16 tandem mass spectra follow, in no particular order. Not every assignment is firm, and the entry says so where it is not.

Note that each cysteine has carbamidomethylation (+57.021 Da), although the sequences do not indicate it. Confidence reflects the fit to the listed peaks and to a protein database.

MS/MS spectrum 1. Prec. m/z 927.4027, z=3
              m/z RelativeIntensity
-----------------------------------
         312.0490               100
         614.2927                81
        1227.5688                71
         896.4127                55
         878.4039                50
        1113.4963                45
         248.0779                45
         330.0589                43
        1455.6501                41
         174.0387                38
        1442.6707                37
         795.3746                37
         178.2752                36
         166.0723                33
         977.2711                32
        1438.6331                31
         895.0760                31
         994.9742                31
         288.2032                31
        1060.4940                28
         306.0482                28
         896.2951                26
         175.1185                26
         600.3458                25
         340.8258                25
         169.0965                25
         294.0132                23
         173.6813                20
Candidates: no reliable match

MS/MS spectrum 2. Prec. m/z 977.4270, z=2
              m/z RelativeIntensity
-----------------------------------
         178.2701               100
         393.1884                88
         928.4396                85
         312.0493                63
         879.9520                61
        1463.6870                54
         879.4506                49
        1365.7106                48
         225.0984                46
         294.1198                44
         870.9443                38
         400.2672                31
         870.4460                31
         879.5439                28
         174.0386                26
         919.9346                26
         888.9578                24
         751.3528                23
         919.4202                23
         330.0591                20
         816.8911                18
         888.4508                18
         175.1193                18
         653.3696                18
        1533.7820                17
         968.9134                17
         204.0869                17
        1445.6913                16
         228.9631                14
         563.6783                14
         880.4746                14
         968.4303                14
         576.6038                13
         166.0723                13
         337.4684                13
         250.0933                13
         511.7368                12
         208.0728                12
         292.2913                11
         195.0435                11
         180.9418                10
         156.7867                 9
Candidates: unknown

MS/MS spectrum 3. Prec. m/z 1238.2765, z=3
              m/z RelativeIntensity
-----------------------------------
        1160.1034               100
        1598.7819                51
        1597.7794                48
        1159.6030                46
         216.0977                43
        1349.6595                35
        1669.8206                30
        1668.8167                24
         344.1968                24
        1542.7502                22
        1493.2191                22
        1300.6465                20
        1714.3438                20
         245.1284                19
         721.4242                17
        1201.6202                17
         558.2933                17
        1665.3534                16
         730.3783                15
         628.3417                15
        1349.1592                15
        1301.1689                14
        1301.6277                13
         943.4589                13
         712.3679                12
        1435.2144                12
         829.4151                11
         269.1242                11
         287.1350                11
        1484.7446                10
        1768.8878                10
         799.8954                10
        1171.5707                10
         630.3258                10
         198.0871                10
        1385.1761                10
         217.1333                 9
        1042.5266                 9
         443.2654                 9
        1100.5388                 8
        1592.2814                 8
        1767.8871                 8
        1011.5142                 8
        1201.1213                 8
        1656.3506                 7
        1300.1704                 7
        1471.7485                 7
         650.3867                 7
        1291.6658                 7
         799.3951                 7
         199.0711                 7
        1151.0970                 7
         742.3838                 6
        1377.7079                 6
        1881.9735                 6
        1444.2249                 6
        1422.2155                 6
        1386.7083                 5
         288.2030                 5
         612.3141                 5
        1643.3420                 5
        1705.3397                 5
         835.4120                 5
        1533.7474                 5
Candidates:
* NTAPFVVDTAPTT[Phospho]PPDKLVAPSIEEVNSNPNELR (prob. 0.95)
Peak identities: 198.0871 = b_2-H2O, 199.0711 = b_2-NH3, 216.0977 = b_2, 217.1333 = internal PF-CO, 245.1284 = internal PF, 269.1242 = b_3-H2O, 287.1350 = b_3, 288.2030 = y_2, 344.1968 = internal PFV, 443.2654 = internal PFVV, 558.2933 = internal PFVVD, 612.3141 = b_6-H2O, 628.3417 = y_5, 630.3258 = b_6, 650.3867 = internal PPDKLV, 712.3679 = b_7-NH3, 742.3838 = y_6, 799.3951 = y_14²⁺, 799.8954 = y_14²⁺ M+1, 829.4151 = y_7, 943.4589 = y_8, 1042.5266 = y_9, 1151.0970 = y_21-NH3²⁺, 1159.6030 = y_21²⁺, 1160.1034 = y_21²⁺ M+1, 1171.5707 = y_10, 1201.1213 = y_22-H3PO4²⁺, 1201.6202 = y_22-H3PO4²⁺ M+1, 1300.1704 = y_24-H3PO4²⁺, 1349.1592 = y_24²⁺, 1349.6595 = y_24²⁺ M+1, 1435.2144 = y_26²⁺, 1533.7474 = y_28-NH3²⁺, 1597.7794 = y_14, 1598.7819 = y_14 M+1, 1668.8167 = y_15, 1669.8206 = y_15 M+1, 1705.3397 = y_31-NH3²⁺, 1767.8871 = y_16, 1768.8878 = y_16 M+1

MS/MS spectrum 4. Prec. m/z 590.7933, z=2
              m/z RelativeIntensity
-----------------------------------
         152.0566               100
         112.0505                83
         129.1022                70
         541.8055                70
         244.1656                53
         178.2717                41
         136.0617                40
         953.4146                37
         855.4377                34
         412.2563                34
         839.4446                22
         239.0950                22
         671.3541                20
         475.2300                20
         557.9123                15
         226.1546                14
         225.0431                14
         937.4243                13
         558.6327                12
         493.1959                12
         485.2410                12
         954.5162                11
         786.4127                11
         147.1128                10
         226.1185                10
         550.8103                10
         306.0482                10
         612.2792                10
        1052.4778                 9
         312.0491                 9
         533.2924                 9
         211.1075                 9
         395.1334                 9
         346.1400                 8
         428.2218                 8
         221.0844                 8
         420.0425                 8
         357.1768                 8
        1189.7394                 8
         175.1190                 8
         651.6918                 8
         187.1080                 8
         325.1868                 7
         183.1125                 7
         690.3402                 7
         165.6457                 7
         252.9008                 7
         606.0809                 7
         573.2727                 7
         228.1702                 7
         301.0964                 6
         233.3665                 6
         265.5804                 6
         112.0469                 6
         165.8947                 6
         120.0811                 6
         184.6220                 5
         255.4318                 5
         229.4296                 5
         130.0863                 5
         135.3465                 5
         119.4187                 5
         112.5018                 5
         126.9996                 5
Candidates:
* KVTQMT[Phospho]PAPK (prob. 0.90)
* KVT[Phospho]QMTPAPK (prob. 0.05)
The doubt is over which residue is modified.
Peak identities for the leading candidate: 129.1022 = y_1-H2O, 130.0863 = y_1-NH3, 147.1128 = y_1, 226.1546 = y_2-H2O, 228.1702 = b_2, 244.1656 = y_2, 412.2563 = y_4, 428.2218 = y_8-H3PO4²⁺, 541.8055 = p-H3PO4²⁺, 671.3541 = b_6-H3PO4, 839.4446 = b_8-H3PO4, 855.4377 = y_8-H3PO4, 937.4243 = b_8, 953.4146 = y_8, 954.5162 = y_9-H3PO4, 1052.4778 = y_9

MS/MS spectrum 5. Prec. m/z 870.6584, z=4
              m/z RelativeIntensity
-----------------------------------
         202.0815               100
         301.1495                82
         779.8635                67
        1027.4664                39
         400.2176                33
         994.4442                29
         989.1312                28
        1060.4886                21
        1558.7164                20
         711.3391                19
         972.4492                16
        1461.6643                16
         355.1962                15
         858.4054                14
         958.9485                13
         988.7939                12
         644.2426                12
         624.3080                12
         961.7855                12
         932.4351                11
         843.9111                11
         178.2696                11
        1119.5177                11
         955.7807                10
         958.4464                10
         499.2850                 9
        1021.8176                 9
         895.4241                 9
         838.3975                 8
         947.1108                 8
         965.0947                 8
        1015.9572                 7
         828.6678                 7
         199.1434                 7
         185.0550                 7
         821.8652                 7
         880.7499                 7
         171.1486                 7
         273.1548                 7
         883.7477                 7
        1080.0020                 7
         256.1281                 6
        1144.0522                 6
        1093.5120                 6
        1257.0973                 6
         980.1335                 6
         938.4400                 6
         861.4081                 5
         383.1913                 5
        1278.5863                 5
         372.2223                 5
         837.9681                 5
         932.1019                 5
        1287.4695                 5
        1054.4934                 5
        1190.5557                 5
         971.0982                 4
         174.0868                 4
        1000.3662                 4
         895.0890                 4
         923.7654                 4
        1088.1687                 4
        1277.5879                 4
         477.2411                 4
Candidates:
* SNVVVAETS[Phospho]PEKKDGGDKPPSSAFNFSFNTSR (prob. 0.90)
* SNVVVAET[Phospho]SPEKKDGGDKPPSSAFNFSFNTSR (prob. 0.10)
The doubt is over which residue is modified.
Peak identities for the leading candidate: 171.1486 = internal VV-CO, 174.0868 = a_2, 185.0550 = b_2-NH3, 199.1434 = internal VV, 202.0815 = b_2, 273.1548 = a_3, 301.1495 = b_3, 355.1962 = internal PEK, 372.2223 = a_4, 383.1913 = b_4-NH3, 400.2176 = b_4, 477.2411 = y_4, 499.2850 = b_5, 624.3080 = y_5, 711.3391 = y_6, 779.8635 = y_14²⁺, 838.3975 = y_23³⁺, 843.9111 = y_15²⁺, 858.4054 = y_7, 923.7654 = b_26³⁺, 958.4464 = y_18²⁺, 958.9485 = y_18²⁺ M+1, 972.4492 = y_8, 994.4442 = y_27³⁺, 1015.9572 = y_19²⁺, 1027.4664 = y_28³⁺, 1060.4886 = y_29³⁺, 1080.0020 = y_20²⁺, 1093.5120 = y_30³⁺, 1119.5177 = y_9, 1144.0522 = y_21²⁺, 1190.5557 = y_10, 1257.0973 = y_23²⁺, 1277.5879 = y_11, 1278.5863 = y_11 M+1, 1461.6643 = y_13, 1558.7164 = y_14

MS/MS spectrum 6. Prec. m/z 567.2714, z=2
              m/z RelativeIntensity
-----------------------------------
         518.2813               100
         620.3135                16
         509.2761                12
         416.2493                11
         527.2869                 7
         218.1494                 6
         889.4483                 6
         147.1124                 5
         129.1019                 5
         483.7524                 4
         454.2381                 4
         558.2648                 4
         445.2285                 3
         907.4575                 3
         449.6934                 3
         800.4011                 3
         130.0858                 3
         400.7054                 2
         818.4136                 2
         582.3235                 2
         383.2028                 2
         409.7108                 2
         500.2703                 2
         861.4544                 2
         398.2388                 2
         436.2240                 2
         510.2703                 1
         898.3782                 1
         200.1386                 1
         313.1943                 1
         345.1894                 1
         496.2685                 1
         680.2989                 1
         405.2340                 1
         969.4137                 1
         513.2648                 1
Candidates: no confident match

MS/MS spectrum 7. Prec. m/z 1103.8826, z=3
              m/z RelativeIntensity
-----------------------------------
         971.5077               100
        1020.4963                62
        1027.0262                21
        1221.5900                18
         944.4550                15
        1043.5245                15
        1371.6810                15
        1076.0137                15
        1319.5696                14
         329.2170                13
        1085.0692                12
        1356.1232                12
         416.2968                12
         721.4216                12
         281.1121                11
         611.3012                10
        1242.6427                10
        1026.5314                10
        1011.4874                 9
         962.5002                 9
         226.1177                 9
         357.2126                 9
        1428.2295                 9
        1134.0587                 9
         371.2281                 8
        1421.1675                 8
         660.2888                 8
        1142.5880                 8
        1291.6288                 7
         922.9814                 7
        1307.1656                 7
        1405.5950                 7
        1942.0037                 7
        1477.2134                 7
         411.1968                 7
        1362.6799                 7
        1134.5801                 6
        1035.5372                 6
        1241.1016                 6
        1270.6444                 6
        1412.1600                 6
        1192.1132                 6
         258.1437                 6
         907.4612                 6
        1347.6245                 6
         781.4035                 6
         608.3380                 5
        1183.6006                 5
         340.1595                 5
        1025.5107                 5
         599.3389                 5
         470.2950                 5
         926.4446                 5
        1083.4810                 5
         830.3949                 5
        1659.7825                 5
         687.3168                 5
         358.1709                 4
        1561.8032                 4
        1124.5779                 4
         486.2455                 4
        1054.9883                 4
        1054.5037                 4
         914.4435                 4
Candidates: no confident match

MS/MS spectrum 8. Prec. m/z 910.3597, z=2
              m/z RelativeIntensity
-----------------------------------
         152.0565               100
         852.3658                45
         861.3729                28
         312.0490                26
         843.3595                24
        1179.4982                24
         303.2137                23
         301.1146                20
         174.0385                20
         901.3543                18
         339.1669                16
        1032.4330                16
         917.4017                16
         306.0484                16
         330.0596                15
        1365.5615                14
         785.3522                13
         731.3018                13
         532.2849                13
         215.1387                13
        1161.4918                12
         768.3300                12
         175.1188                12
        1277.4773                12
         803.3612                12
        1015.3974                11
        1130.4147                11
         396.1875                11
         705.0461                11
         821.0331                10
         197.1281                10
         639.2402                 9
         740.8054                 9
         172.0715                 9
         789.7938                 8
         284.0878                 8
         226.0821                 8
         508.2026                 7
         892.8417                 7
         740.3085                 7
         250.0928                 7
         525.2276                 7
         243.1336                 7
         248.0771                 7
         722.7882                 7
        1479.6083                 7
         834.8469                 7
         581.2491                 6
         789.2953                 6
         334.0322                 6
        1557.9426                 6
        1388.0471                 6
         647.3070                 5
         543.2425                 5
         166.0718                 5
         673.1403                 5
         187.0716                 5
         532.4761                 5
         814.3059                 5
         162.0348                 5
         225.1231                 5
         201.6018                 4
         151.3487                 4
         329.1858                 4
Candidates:
* EINGEFDNSS[Phospho]DNDKR (prob. 0.85)
* EINGEFDNS[Phospho]SDNDKR (prob. 0.10)
The doubt is over which residue is modified.
Peak identities for the leading candidate: 172.0715 = internal NG, 175.1188 = y_1, 187.0716 = internal GE, 215.1387 = a_2, 225.1231 = b_2-H2O, 243.1336 = b_2, 301.1146 = internal NGE, 303.2137 = y_2, 329.1858 = a_3, 339.1669 = b_3-H2O, 396.1875 = b_4-H2O, 508.2026 = y_8²⁺, 525.2276 = b_5-H2O, 532.2849 = y_4, 543.2425 = b_5, 639.2402 = y_10²⁺, 647.3070 = y_5, 740.3085 = y_13-H3PO4²⁺, 740.8054 = y_13-H3PO4²⁺ M+1, 789.2953 = y_13²⁺, 789.7938 = y_13²⁺ M+1, 803.3612 = y_7-H3PO4, 814.3059 = y_6, 861.3729 = p-H3PO4²⁺, 901.3543 = y_7, 917.4017 = y_8-H3PO4, 1015.3974 = y_8, 1032.4330 = y_9-H3PO4, 1130.4147 = y_9, 1179.4982 = y_10-H3PO4, 1277.4773 = y_10, 1365.5615 = y_12-H3PO4, 1479.6083 = y_13-H3PO4

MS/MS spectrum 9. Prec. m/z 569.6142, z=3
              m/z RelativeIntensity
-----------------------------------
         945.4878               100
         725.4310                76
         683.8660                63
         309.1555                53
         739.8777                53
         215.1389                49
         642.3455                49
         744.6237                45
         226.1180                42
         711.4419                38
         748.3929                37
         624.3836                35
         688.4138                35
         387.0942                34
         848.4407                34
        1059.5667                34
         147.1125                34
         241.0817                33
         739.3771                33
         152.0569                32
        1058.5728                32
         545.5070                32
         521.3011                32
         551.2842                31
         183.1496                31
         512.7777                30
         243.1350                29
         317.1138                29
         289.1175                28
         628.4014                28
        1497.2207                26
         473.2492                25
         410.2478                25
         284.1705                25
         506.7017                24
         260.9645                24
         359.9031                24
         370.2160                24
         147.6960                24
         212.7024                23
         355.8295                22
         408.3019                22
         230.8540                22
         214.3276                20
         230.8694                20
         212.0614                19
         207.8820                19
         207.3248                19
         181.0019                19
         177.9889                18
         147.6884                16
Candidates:
* IET[Phospho]PQLPTEKDVEK (prob. 0.99)
Peak identities: 147.1125 = y_1, 215.1389 = a_2, 243.1350 = b_2, 473.2492 = y_8²⁺, 551.2842 = b_5-H3PO4, 642.3455 = y_11²⁺, 683.8660 = y_12-H3PO4²⁺, 748.3929 = y_13-H3PO4²⁺, 848.4407 = y_7, 945.4878 = y_8, 1058.5728 = y_9, 1059.5667 = y_9 M+1

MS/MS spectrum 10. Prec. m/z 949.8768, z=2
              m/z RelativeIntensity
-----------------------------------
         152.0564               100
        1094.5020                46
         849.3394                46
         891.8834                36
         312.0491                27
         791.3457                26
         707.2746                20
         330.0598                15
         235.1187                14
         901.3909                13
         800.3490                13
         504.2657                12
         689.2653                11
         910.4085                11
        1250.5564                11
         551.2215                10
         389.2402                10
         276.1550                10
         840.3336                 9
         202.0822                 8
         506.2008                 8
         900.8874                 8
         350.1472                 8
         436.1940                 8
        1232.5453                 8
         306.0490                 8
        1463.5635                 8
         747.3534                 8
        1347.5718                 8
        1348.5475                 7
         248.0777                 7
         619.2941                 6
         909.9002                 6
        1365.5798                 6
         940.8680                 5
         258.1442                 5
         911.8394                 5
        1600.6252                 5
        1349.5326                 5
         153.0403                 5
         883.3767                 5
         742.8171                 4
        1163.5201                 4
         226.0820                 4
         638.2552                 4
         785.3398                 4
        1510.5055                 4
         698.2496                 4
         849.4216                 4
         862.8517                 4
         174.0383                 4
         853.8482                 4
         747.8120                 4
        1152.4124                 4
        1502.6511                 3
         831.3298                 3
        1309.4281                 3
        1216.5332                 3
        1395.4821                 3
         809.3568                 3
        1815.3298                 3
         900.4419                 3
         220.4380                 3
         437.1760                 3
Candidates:
* SNPHDSS[Phospho]PSYQDDLEK (prob. 0.98)
Peak identities: 202.0822 = b_2, 235.1187 = internal PH, 258.1442 = y_2-H2O, 276.1550 = y_2, 350.1472 = internal PHD, 389.2402 = y_3, 436.1940 = b_4, 437.1760 = internal PHDS, 504.2657 = y_4, 551.2215 = b_5, 619.2941 = y_5, 638.2552 = b_6, 698.2496 = b_12²⁺, 707.2746 = b_7-H3PO4, 747.3534 = y_6, 800.3490 = y_14-H3PO4²⁺, 840.3336 = y_14-H2O²⁺, 849.3394 = y_14²⁺, 900.8874 = p-H3PO4²⁺, 901.3909 = p-H3PO4²⁺ M+1, 910.4085 = y_7, 940.8680 = p-H2O²⁺, 1094.5020 = y_9, 1152.4124 = b_10, 1163.5201 = y_10-H3PO4, 1250.5564 = y_11-H3PO4, 1348.5475 = y_11, 1349.5326 = y_11 M+1, 1365.5798 = y_12-H3PO4, 1395.4821 = b_12, 1463.5635 = y_12, 1502.6511 = y_13-H3PO4, 1510.5055 = b_13, 1600.6252 = y_13

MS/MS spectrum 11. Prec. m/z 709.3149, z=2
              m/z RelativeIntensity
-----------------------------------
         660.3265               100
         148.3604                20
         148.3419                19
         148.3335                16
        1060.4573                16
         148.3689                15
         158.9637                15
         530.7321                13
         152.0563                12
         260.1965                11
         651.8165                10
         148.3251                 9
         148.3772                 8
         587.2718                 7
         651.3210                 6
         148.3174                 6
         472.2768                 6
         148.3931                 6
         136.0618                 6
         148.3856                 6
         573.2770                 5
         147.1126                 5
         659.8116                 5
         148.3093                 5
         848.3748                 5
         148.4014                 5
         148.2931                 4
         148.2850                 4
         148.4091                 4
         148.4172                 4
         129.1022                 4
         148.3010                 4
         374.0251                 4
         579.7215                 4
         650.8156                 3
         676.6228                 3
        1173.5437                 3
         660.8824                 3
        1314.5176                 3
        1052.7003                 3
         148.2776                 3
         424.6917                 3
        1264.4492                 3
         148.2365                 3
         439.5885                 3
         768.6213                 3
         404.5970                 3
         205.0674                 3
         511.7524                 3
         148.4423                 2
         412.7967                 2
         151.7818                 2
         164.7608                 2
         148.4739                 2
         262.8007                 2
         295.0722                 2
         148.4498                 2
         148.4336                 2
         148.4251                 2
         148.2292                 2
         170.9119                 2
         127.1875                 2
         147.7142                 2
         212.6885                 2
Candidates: no peptide assigned

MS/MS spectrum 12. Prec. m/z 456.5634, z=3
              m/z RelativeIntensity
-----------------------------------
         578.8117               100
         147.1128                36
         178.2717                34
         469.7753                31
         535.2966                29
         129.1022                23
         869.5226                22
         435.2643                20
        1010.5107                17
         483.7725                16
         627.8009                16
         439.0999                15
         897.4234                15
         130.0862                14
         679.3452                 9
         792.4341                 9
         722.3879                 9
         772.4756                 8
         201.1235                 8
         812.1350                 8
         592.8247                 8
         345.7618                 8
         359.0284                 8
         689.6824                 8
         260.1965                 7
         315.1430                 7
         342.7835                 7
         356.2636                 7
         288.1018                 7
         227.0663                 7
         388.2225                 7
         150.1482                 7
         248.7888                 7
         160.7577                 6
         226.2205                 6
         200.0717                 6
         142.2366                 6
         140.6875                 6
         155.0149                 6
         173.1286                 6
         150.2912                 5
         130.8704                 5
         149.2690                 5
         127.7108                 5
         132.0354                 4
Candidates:
* ISMS[Phospho]PNRELLK (prob. 0.99)
Peak identities: 129.1022 = y_1-H2O, 130.0862 = y_1-NH3, 147.1128 = y_1, 173.1286 = a_2, 201.1235 = b_2, 260.1965 = y_2, 435.2643 = y_7²⁺, 469.7753 = y_8-H3PO4²⁺, 535.2966 = y_9-H3PO4²⁺, 578.8117 = y_10-H3PO4²⁺, 627.8009 = y_10²⁺, 772.4756 = y_6, 869.5226 = y_7, 897.4234 = b_8-H3PO4, 1010.5107 = b_9-H3PO4

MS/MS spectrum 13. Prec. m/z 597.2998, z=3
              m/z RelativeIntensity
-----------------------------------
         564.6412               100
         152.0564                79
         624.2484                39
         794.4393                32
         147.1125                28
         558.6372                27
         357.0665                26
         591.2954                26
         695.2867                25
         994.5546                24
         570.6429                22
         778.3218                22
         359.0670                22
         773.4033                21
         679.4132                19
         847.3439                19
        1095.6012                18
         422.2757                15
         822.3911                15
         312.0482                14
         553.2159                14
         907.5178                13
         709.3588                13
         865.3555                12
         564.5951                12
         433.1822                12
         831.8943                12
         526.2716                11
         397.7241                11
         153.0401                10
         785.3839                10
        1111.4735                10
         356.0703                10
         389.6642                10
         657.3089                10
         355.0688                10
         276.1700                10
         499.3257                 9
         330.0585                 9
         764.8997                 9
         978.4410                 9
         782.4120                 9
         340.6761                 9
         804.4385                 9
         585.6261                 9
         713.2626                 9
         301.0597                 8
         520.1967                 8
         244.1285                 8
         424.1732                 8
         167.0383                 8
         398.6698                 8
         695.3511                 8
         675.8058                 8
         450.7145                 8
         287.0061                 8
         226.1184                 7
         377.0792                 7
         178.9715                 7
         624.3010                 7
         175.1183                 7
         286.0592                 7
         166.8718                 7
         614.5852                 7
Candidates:
* RAS[Phospho]SAAATSIDKEFKK (prob. 0.60)
* RASS[Phospho]AAATSIDKEFKK (prob. 0.35)
The doubt is over which residue is modified.
Peak identities for the leading candidate: 147.1125 = y_1, 244.1285 = internal DK, 276.1700 = internal FK, 389.6642 = b_8-H2O²⁺, 397.7241 = y_6²⁺, 398.6698 = b_8²⁺, 422.2757 = y_3, 433.1822 = b_9-H2O²⁺, 526.2716 = b_6-H3PO4, 553.2159 = b_5, 564.6412 = p-H3PO4³⁺, 591.2954 = p-H2O³⁺, 624.2484 = b_6, 675.8058 = b_13-H2O²⁺, 679.4132 = y_5, 695.2867 = b_7, 709.3588 = b_14-H3PO4²⁺, 773.4033 = b_15-H3PO4²⁺, 778.3218 = b_8-H2O, 785.3839 = b_9-H3PO4, 794.4393 = y_6, 822.3911 = b_15²⁺, 865.3555 = b_9-H2O, 907.5178 = y_7, 978.4410 = b_10-H2O, 994.5546 = y_8, 1095.6012 = y_9, 1111.4735 = b_11

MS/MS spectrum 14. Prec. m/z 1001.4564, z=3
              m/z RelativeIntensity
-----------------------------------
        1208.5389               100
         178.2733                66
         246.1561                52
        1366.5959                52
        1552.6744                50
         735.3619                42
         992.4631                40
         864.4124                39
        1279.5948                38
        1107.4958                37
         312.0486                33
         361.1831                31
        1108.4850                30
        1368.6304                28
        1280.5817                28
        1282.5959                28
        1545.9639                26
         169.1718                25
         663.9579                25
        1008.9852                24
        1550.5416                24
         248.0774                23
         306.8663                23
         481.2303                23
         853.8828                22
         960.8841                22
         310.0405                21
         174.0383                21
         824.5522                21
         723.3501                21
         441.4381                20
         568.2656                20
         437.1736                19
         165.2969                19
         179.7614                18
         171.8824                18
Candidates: none found

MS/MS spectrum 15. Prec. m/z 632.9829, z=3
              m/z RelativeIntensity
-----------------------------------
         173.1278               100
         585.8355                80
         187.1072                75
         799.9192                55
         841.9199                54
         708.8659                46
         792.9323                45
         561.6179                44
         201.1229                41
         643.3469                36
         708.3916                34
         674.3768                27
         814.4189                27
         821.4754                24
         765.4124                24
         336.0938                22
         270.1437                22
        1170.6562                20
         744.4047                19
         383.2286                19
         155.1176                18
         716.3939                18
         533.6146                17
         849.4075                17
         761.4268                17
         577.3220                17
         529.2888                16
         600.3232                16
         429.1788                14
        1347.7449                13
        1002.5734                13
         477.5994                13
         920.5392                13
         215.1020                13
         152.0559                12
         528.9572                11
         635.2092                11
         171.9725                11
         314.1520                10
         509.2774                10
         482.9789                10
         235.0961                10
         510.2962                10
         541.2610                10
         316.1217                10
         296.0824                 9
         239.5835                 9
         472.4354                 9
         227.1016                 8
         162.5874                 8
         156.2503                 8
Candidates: unassigned

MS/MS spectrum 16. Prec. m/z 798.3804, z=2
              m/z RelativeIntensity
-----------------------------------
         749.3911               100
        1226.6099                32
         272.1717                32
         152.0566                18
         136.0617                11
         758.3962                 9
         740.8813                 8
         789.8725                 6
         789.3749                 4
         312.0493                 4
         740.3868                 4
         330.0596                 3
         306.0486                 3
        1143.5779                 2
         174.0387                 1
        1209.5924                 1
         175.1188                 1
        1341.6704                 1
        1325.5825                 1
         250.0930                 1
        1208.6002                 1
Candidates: not identified

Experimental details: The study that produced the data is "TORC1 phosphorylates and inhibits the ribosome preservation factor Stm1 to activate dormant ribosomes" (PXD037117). The study covers Saccharomyces cerevisiae and Homo sapiens. Instrument = Orbitrap Fusion Lumos.